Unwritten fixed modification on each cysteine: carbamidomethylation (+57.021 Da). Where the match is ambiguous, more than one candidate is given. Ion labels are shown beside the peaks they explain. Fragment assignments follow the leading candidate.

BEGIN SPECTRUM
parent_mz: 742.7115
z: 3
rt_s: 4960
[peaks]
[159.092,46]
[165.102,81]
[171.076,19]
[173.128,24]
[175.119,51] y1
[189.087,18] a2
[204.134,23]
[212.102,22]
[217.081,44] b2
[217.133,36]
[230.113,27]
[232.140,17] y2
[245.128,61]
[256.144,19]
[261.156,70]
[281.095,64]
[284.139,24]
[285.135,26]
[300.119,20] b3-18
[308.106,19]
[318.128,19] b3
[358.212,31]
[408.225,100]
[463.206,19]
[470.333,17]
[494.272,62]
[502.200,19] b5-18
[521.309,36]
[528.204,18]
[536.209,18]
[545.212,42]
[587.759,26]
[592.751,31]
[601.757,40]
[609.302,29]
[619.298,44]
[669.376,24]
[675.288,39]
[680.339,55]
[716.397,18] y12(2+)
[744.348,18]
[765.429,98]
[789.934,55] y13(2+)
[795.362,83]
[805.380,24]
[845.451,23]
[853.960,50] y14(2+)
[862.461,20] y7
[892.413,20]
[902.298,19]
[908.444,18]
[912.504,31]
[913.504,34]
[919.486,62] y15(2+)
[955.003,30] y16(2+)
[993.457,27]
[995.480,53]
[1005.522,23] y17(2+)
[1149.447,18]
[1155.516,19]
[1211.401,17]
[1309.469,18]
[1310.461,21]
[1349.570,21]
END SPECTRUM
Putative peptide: TDTAMQFNSLVRPICFLGR
Confidence in the match: almost certain
Molecular formula: C97H156N28O28S2
Theoretical neutral mass: 2225.1085 Da
Error: +1.9 ppm
Intensity explained: 20%
From protein: Serine protease 54 (PRSS54, A0AC11E1F6)
Location: 124-142
Protein's organism: Ovis aries

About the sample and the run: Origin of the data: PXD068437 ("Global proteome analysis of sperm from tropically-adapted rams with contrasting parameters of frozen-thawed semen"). Species sampled: Ovis aries. Label-free shotgun proteomics of sperm from tropically adapted hair rams classified as high or low semen freezability based on the loss of post-thaw motility. Each ram contributed two pooled sperm samples, from odd- and even-numbered collection days, each run in technical duplicate. The aim was to find proteins linked to sperm cryotolerance. Conditions of this sample: strain: hair sheep. The protease used was trypsin. Mass spectrometer: Q Exactive Plus.